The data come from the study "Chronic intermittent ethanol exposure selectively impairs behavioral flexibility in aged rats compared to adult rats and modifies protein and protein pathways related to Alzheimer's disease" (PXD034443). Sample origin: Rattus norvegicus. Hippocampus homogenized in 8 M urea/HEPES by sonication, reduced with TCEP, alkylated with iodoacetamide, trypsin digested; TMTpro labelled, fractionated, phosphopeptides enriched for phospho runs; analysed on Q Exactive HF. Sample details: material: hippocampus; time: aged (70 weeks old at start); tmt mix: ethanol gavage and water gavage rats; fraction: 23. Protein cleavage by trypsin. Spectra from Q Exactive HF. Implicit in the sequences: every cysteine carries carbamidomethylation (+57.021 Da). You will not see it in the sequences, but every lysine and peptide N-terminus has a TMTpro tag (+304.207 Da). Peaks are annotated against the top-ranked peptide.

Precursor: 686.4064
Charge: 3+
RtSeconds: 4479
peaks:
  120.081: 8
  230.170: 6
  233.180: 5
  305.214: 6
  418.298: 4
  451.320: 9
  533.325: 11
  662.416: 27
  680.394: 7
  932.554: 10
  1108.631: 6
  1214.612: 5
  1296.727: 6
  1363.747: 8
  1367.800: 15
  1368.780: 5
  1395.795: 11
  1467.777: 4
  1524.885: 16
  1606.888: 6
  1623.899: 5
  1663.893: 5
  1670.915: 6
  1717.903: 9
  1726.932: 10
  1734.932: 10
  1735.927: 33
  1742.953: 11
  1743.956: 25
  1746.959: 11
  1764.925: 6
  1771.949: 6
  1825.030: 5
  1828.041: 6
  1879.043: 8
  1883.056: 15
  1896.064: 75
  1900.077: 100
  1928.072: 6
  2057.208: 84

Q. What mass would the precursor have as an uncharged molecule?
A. In daltons, 2056.197, from (m/z − 1.00728) × 3.

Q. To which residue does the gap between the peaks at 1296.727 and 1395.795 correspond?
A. A difference of 99.068 is observed; it matches valine (V), residue mass 99.068.

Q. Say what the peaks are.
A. 451.320 y1; 662.416 y3; 1108.631 y7; 1524.885 y10; 418.298 b1; 533.325 b2; 680.394 b3; 1296.727 b8; 1395.795 b9; 1606.888 b11; 932.554 b5-NH3; 1367.800 a9; 2057.208 parent; 120.081 imm F; 305.214 whole tag

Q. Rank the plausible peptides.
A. LDFLRPYSVPNK
Match confidence: very high, 99%